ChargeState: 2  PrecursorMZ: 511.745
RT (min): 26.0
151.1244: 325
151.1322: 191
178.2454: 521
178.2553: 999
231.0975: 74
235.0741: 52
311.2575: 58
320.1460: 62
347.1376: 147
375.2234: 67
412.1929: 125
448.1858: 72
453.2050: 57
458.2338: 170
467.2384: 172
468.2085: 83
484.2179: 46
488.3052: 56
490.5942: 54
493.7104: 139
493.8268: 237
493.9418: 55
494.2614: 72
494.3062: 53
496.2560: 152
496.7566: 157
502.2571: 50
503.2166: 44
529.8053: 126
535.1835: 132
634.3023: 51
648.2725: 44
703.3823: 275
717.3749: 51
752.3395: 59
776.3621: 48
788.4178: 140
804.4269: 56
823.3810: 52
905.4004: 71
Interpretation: SM[+15.9949]ANDLKEV - probable, 90%
Chemical formula: C41H71N11O17S; Matched intensity: 13%; Bond coverage: 6 of 8; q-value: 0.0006; From protein: Dehydrogenase/reductase SDR family member 7 (DHRS7, Q9Y394); Organism: Homo sapiens
What each peak is:
151.1244: 325 (?)
151.1322: 191 (?)
178.2454: 521 (?)
178.2553: 999 (?)
231.0975: 74 (?)
235.0741: 52 (b2)
311.2575: 58 (?)
320.1460: 62 (?)
347.1376: 147 (?)
375.2234: 67 (y3)
412.1929: 125 (?)
448.1858: 72 (?)
453.2050: 57 (b8^2)
458.2338: 170 (?)
467.2384: 172 (?)
468.2085: 83 (?)
484.2179: 46 (?)
488.3052: 56 (y4)
490.5942: 54 (?)
493.7104: 139 (?)
493.8268: 237 (?)
493.9418: 55 (?)
494.2614: 72 (?)
494.3062: 53 (?)
496.2560: 152 (?)
496.7566: 157 (?)
502.2571: 50 (?)
503.2166: 44 (?)
529.8053: 126 (?)
535.1835: 132 (b5)
634.3023: 51 (?)
648.2725: 44 (b6)
703.3823: 275 (?)
717.3749: 51 (y6)
752.3395: 59 (?)
776.3621: 48 (b7)
788.4178: 140 (y7)
804.4269: 56 (?)
823.3810: 52 (?)
905.4004: 71 (b8)

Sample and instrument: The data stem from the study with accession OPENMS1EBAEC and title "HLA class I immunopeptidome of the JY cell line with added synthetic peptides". The sample is from Homo sapiens. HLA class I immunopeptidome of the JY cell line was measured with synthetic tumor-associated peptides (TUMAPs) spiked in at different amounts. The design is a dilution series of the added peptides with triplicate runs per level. These peptides were analyzed without prior protease digestion. Fragmentation method: CID.